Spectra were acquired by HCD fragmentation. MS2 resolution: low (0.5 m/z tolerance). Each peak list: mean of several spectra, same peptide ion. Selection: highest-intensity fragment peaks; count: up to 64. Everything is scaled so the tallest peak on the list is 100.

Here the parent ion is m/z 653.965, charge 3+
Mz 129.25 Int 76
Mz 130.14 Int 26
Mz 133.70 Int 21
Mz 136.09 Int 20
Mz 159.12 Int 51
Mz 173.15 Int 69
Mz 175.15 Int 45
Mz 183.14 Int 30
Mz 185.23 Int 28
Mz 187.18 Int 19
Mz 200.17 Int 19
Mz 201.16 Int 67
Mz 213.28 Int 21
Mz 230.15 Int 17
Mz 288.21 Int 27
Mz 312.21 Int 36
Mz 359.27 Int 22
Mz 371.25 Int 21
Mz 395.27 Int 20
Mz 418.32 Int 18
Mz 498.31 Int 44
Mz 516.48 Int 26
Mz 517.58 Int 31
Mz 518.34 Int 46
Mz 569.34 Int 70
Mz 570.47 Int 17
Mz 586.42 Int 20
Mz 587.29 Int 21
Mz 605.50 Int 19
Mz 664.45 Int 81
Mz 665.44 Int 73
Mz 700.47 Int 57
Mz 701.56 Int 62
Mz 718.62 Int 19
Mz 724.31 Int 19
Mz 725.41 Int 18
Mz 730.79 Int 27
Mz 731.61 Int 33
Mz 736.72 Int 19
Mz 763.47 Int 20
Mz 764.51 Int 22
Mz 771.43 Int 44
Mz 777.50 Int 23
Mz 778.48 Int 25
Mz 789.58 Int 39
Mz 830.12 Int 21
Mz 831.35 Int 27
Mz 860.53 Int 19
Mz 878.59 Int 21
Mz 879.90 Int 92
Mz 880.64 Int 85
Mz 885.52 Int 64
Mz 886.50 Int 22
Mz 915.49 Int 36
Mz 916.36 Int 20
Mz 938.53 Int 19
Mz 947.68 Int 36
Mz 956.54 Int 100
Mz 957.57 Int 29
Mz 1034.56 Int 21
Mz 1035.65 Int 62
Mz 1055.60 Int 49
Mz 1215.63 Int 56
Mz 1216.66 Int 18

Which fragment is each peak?
175.15: y1; 312.21: y2; 498.31: y4; 569.34: y5; 700.47: y6; 771.43: y7; 885.52: y8; 956.54: y9; 1055.60: y10; 1215.63: y11; 701.56: y12++; 736.72: y13++; 830.12: y15++; 880.64: y16++; 201.16: b2; 359.27: b4; 938.53: y9-H2O; 183.14: b2-H2O; 586.42: b11-H2O++; 173.15: a2; 159.12: imm(W); 570.47: y5 isotope; 886.50: y8 isotope; 957.57: y9 isotope; 1216.66: y11 isotope

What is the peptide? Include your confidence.
VTTGEAWC(cam)VANAMAGEHR (0.99)